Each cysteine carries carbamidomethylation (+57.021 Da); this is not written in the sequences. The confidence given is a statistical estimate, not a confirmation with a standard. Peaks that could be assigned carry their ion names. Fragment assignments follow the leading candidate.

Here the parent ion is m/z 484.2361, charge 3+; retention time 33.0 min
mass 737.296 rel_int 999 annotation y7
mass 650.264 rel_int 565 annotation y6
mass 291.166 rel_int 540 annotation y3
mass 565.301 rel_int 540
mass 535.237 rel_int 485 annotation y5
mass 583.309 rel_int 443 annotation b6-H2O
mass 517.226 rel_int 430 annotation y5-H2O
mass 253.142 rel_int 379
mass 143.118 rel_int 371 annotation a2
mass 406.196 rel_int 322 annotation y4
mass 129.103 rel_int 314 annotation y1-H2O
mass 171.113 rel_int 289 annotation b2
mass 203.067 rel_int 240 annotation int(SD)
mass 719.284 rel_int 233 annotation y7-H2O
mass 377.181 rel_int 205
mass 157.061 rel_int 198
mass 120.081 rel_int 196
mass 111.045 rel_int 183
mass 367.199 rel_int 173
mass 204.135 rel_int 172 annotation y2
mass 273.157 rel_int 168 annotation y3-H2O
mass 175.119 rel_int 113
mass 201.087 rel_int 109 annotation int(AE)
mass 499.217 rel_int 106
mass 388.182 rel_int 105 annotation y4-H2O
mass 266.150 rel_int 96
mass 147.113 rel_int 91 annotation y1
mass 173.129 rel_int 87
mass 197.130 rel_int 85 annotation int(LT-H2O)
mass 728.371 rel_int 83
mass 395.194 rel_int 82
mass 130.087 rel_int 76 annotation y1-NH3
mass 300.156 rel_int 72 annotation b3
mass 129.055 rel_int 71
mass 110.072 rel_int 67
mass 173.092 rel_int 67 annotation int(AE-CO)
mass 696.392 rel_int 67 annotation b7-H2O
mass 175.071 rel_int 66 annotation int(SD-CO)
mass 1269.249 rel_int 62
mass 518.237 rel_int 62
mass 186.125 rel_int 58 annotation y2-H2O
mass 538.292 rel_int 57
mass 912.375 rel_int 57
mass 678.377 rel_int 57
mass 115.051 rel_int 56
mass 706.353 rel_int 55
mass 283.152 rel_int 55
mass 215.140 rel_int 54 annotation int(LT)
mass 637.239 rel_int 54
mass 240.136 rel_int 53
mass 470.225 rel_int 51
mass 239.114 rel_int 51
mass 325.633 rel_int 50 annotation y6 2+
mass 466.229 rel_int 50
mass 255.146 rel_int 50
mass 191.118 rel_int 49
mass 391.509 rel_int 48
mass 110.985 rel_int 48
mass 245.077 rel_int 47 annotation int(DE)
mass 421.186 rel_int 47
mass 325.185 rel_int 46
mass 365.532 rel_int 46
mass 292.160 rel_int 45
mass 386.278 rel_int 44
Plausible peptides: {"VAELTSLSDEDSGK": "99%"}
Modified residues: none
Elemental formula: C59H99N15O27
Mass error: +2.1 ppm
Matched intensity: 64%
Bond coverage: 9 of 13
From protein: Zinc finger protein SNAI1 (SNAI1, O95863)
Protein's organism: Homo sapiens
Residues whose order the peaks leave open: V1-A2, L4-L7

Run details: Source species: Homo sapiens. The proteins underwent trypsin digestion. Ion dissociation was performed by HCD.